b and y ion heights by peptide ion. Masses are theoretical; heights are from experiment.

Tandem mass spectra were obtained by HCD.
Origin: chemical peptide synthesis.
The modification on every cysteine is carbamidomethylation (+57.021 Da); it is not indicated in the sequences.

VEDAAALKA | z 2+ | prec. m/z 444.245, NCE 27
218.150 : 29 (y2)
229.118 : 78 (b2)
237.158 : 1 (y5++)
272.676 : 1 (y6++)
330.190 : 1 (y7++)
331.234 : 15 (y3)
344.145 : 19 (b3)
394.711 : 1 (y8++)
399.721 : 1 (b8++)
402.271 : 16 (y4)
415.182 : 4 (b4)
473.308 : 20 (y5)
486.219 : 2 (b5)
544.345 : 19 (y6)
557.257 : 5 (b6)
659.372 : 100 (y7)
670.341 : 2 (b7)
788.415 : 46 (y8)

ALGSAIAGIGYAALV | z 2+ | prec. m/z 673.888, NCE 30
118.086 : 21 (y1)
185.128 : 54 (b2)
231.170 : 100 (y2)
242.150 : 10 (b3)
302.207 : 7 (y3)
329.182 : 13 (b4)
373.245 : 4 (y4)
400.219 : 31 (b5)
513.303 : 24 (b6)
584.340 : 15 (b7)
641.362 : 24 (b8)
754.446 : 28 (b9)
811.467 : 35 (b10)
974.531 : 31 (b11)
1045.568 : 32 (b12)
1116.605 : 29 (b13)

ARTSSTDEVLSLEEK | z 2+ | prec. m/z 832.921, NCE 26
147.113 : 56 (y1)
228.146 : 7 (b2)
276.155 : 94 (y2)
329.193 : 6 (b3)
405.198 : 47 (y3)
474.225 : 7 (b9++)
518.282 : 28 (y4)
530.767 : 16 (b10++)
574.283 : 24 (b11++)
605.314 : 68 (y5)
695.346 : 9 (b13++)
718.398 : 37 (y6)
719.332 : 82 (b7)
817.467 : 15 (y7)
848.374 : 44 (b8)
946.509 : 43 (y8)
947.443 : 81 (b9)
1060.527 : 95 (b10)
1061.536 : 32 (y9)
1147.559 : 48 (b11)
1260.643 : 62 (b12)
1389.686 : 100 (b13)
1518.728 : 47 (b14)

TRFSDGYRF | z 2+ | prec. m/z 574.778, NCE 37
166.086 : 15 (y1)
258.156 : 19 (b2)
322.187 : 5 (y2)
405.224 : 3 (b3)
485.251 : 2 (y3)
492.238 : 25 (b8++)
524.254 : 8 (y8++)
542.272 : 99 (y4)
607.283 : 100 (b5)
657.299 : 13 (y5)
664.305 : 45 (b6)
744.331 : 67 (y6)
827.368 : 25 (b7)
891.400 : 69 (y7)

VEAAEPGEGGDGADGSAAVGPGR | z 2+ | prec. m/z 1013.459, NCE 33
175.119 : 5 (y1)
229.118 : 43 (b2)
232.140 : 1 (y2)
300.155 : 59 (b3)
329.193 : 13 (y3)
371.193 : 29 (b4)
386.215 : 63 (y4)
485.283 : 20 (y5)
500.235 : 10 (b5)
556.320 : 14 (y6)
597.288 : 1 (b6)
627.357 : 9 (y7)
654.309 : 1 (b7)
714.389 : 6 (y8)
715.319 : 1 (y17++)
763.845 : 100 (y18++)
771.411 : 62 (y9)
783.352 : 3 (b8)
840.373 : 2 (b9)
886.438 : 20 (y10)
957.475 : 7 (y11)
1014.496 : 51 (y12)
1129.523 : 7 (y13)
1186.545 : 12 (y14)
1243.566 : 35 (y15)
1372.609 : 5 (y16)
1429.630 : 12 (y17)
1526.683 : 86 (y18)
1655.726 : 4 (y19)

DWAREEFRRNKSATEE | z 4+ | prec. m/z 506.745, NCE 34
148.060 : 49 (y1)
302.114 : 4 (b2)
454.222 : 5 (b10+++)
496.920 : 1 (b11+++)
525.931 : 4 (b12+++)
529.252 : 1 (b4)
545.784 : 12 (y9++)
549.610 : 7 (b13+++)
551.276 : 2 (y13+++)
574.955 : 3 (y14+++)
583.292 : 31 (b14+++)
623.807 : 1 (b9++)
626.306 : 100 (b15+++)
658.294 : 3 (b5)
680.829 : 2 (b10++)
744.876 : 1 (b11++)
787.337 : 11 (b6)

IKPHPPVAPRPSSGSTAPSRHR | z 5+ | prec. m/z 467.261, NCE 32
175.119 : 10 (y1)
242.186 : 1 (b2)
365.226 : 1 (b10+++)
476.298 : 3 (b4)
498.262 : 4 (y14+++)
521.941 : 6 (y15+++)
554.964 : 5 (y16+++)
555.311 : 5 (y4)
587.315 : 44 (y17+++)
619.666 : 100 (y18+++)
652.364 : 1 (y5)
665.352 : 3 (y19+++)
831.943 : 1 (y16++)
880.469 : 5 (y17++)
928.996 : 1 (y18++)

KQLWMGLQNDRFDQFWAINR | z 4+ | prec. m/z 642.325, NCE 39
175.119 : 54 (y1)
257.161 : 8 (b2)
289.162 : 18 (y2)
370.245 : 11 (b3)
402.246 : 36 (y3)
473.283 : 100 (y4)
556.324 : 11 (b4)
659.362 : 60 (y5)
676.847 : 6 (y10++)
687.365 : 5 (b5)
734.360 : 4 (y11++)
744.386 : 19 (b6)
791.381 : 12 (y12++)
806.431 : 10 (y6)
816.901 : 11 (b13++)
855.411 : 12 (y13++)
857.470 : 4 (b7)
880.930 : 5 (b14++)
934.489 : 5 (y7)
940.464 : 6 (y15++)

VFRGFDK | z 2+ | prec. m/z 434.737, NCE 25
147.113 : 48 (y1)
247.144 : 3 (b2)
262.140 : 10 (y2)
361.685 : 5 (b6++)
385.203 : 11 (y6++)
403.245 : 6 (b3)
460.267 : 1 (b4)
466.230 : 4 (y4)
607.335 : 16 (b5)
622.331 : 9 (y5)
722.362 : 100 (b6)
769.399 : 22 (y6)

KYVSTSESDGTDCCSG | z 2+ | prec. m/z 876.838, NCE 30
163.071 : 21 (y2)
292.166 : 15 (b2)
323.102 : 100 (y3)
391.234 : 83 (b3)
478.266 : 26 (b4)
483.133 : 50 (y4)
527.738 : 3 (b10++)
578.262 : 10 (b11++)
579.314 : 36 (b5)
598.160 : 15 (y5)
635.775 : 24 (b12++)
666.346 : 19 (b6)
699.207 : 8 (y6)
715.791 : 13 (b13++)
756.229 : 22 (y7)
795.388 : 53 (b7)
795.806 : 6 (b14++)
839.322 : 3 (b15++)
871.256 : 13 (y8)
882.420 : 28 (b8)
958.288 : 27 (y9)
997.447 : 48 (b9)
1054.469 : 14 (b10)
1087.330 : 5 (y10)
1155.516 : 36 (b11)
1174.362 : 7 (y11)
1270.543 : 46 (b12)
1275.410 : 2 (y12)
1362.442 : 6 (y13)
1430.574 : 18 (b13)
1461.510 : 2 (y14)

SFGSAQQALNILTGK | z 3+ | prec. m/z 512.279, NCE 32
147.113 : 34 (y1)
204.134 : 11 (y2)
235.108 : 100 (b2)
292.129 : 23 (b3)
305.182 : 40 (y3)
379.161 : 21 (b4)
418.266 : 20 (y4)
450.198 : 29 (b5)
531.350 : 13 (y5)
578.257 : 37 (b6)
645.393 : 50 (y6)
706.315 : 48 (b7)
758.477 : 27 (y7)
777.353 : 34 (b8)
829.514 : 27 (y8)

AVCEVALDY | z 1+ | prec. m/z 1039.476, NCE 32
171.113 : 18 (b2)
182.081 : 2 (y1)
297.108 : 8 (y2)
331.143 : 47 (b3)
410.192 : 2 (y3)
460.186 : 100 (b4)
481.229 : 1 (y4)
559.254 : 22 (b5)
580.298 : 1 (y5)
630.292 : 11 (b6)
743.376 : 1 (b7)
858.403 : 1 (b8)